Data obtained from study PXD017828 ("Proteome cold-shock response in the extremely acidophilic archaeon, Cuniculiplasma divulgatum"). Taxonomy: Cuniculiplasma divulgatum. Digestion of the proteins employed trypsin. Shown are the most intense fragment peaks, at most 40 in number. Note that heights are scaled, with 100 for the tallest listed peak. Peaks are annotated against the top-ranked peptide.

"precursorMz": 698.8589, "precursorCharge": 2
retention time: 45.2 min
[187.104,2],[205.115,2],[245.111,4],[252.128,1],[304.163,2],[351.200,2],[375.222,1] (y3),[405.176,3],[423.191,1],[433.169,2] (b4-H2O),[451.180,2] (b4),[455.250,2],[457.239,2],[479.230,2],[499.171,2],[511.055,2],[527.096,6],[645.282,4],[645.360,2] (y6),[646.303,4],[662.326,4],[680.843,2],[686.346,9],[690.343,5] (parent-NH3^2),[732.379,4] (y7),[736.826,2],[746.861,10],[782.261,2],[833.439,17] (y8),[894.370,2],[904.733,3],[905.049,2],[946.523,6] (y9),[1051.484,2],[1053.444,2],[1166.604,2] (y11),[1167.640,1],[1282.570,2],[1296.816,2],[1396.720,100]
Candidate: ETGYITSNGVEVK
Probability correct: 0.90
PTMs: none
Chemical formula: C60H97N15O23
Calculated mass: 1395.6882 Da
Mass error: +10.8 ppm
Protein match: Oxidoreductase (CPM_0352, A0A1N5SWW2)
Location: 192-204
Protein's organism: Cuniculiplasma divulgatum
Neutral mass: 1395.703 Da
Order not shown by the fragments: E1-T2, G3-Y4, N8-V10, E11-K13